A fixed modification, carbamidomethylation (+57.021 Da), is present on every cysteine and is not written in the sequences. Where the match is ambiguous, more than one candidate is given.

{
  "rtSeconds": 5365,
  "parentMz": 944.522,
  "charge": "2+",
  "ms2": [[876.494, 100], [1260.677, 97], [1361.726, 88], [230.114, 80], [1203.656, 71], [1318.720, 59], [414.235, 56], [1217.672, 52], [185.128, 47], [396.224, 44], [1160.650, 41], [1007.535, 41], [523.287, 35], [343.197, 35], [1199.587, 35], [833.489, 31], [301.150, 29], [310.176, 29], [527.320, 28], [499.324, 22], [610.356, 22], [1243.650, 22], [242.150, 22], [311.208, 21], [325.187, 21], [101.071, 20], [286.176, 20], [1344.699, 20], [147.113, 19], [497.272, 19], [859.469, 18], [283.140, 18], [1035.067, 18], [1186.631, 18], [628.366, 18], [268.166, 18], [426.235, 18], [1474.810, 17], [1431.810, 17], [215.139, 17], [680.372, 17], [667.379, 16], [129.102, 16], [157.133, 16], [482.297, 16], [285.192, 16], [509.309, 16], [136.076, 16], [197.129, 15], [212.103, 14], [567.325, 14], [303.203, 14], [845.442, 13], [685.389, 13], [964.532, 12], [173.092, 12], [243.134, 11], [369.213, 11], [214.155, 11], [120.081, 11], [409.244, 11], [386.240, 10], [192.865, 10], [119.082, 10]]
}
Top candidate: LATQLTGPVMPVRN(deam)VYK
Posterior probability: 75%
Other possibilities: LATQLTGPVMPVR(cit)NVYK - 25%
Taxon: Homo sapiens; Precursor neutral mass: 1887.029 Da
Ions assigned (best match): 147.11: y1 +K; 310.18: y2 +Y; 409.24: y3 +V; 680.37: y5 +RN(deam); 876.49: y7 +PV; 1007.54: y8 +M; 1203.66: y10 +PV; 1260.68: y11 +G; 1361.73: y12 +T; 1474.81: y13 +L; 185.13: b2 +LA; 286.18: b3 +T; 414.24: b4 +Q; 527.32: b5 +L; 628.37: b6 +T; 685.39: b7 +G; 129.10: y1-H2O; 859.47: y7-NH3; 1186.63: y10-NH3; 1243.65: y11-NH3; 1344.70: y12-NH3; 268.17: b3-H2O; 396.22: b4-H2O; 509.31: b5-H2O; 610.36: b6-H2O; 667.38: b7-H2O; 157.13: a2; 386.24: a4; 499.32: a5; 173.09: int(AT); 197.13: int(PV); 212.10: int(TQ-H2O); 214.16: int(QL-CO); 215.14: int(LT); 230.11: int(TQ); 242.15: int(QL); 283.14: int(ATQ-H2O); 301.15: int(ATQ); 325.19: int(TQL-H2O); 343.20: int(TQL); 369.21: int(LTGP); 567.33: int(PVRN(deam)V); 101.07: imm. Q; 136.08: imm. Y

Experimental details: This one is from Homo sapiens. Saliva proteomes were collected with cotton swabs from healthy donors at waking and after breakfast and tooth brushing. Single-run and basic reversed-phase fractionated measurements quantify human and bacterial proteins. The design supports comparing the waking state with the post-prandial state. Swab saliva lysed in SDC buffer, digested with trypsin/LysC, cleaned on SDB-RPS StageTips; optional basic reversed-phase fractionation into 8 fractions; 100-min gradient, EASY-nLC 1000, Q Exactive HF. Sample conditions: material: saliva; clinical group: healthy; fraction: 5. Digestion: trypsin. Tandem mass spectra were obtained by HCD.